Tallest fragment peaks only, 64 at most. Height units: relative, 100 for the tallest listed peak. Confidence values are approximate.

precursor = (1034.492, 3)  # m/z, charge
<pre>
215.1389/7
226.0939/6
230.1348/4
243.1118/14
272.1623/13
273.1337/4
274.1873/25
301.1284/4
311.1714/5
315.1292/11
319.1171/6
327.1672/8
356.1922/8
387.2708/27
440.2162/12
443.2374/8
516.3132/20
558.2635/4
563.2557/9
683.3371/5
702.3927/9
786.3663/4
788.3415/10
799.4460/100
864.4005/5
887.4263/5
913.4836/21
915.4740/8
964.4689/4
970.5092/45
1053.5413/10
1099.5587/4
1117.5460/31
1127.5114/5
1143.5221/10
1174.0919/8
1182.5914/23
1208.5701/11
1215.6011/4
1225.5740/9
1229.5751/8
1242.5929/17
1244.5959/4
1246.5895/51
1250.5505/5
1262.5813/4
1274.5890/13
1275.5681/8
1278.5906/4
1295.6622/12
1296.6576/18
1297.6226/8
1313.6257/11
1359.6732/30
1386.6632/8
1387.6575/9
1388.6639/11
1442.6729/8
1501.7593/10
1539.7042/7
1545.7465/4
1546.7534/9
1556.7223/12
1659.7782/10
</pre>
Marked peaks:
m/z 274.1873: y2
m/z 387.2708: y3
m/z 516.3132: y4
m/z 702.3927: y5
m/z 799.4460: y6
m/z 913.4836: y7
m/z 970.5092: y8
m/z 1117.5460: y9
m/z 1246.5895: y10
m/z 1359.6732: y11
m/z 1545.7465: y12
m/z 1659.7782: y13
m/z 243.1118: b2
m/z 356.1922: b3
m/z 1143.5221: b10
m/z 1242.5929: b11
m/z 1313.6257: b12
m/z 1442.6729: b13
m/z 1556.7223: b14
m/z 1053.5413: y9-CH4SO
m/z 1182.5914: y10-CH4SO
m/z 1250.5505: y21-NH3^2
m/z 440.2162: b4-NH3
m/z 683.3371: b6-NH3
m/z 563.2557: b10-H2O^2
m/z 1225.5740: b11-NH3
m/z 1539.7042: b14-NH3
m/z 215.1389: int. IT
m/z 273.1337: int. NW-CO
m/z 301.1284: int. NW
m/z 315.1292: int. GQE
Likeliest peptide: QNITKDGQEEVAENWLEM(ox)GNPWEIVR
Confidence: confident
Mods: oxidation on M18 | Monoisotopic mass: 3100.4560 Da | Matched intensity: 69% | Bond coverage: 17 of 25 | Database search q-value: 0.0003

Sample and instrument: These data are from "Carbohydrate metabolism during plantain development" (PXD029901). organism=Musa AAB Group. Recorded for this sample: material: fruit pulp; extract: phenol extraction, ammonium acetate precipitation, tryptic digest. Digestion was done with trypsin. These spectra were measured on Q Exactive.